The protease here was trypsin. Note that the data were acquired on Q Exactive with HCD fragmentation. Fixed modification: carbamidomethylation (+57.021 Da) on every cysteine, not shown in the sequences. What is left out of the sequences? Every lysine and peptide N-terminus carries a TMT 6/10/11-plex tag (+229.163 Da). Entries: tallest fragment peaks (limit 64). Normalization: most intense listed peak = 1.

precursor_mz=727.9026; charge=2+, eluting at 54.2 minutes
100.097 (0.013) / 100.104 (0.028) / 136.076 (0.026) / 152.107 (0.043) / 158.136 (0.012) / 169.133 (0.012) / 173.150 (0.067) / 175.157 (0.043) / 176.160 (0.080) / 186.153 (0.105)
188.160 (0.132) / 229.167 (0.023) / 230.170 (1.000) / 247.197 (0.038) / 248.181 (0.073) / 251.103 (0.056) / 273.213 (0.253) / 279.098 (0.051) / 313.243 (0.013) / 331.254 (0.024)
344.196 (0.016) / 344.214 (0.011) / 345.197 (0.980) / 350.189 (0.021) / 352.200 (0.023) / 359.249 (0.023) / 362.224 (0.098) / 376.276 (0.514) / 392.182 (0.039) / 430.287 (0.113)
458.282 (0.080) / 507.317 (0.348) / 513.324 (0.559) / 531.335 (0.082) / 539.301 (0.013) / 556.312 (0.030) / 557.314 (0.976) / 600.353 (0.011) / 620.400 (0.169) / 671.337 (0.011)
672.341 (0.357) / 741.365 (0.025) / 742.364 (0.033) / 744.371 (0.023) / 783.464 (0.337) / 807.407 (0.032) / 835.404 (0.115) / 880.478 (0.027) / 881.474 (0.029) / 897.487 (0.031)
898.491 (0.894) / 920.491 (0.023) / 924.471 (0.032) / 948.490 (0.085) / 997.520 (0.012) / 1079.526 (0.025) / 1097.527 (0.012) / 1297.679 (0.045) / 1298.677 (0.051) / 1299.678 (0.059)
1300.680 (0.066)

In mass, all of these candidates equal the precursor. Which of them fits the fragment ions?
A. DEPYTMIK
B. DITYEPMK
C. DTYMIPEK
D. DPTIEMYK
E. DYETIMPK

B
b and y ions matched in the spectrum: 5 for A, 7 for B, 3 for C, 3 for D and 3 for E.

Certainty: probable
Fragment assignments: 136.08 = Imm-Y, 230.17 = cleaved tag, 345.20 = b1, 359.25 = y1-NH3, 376.28 = y1, 430.29 = a2, 458.28 = b2, 507.32 = y2, 531.34 = a3, 920.49 = a6, 948.49 = b6, 997.52 = y6, 1079.53 = b7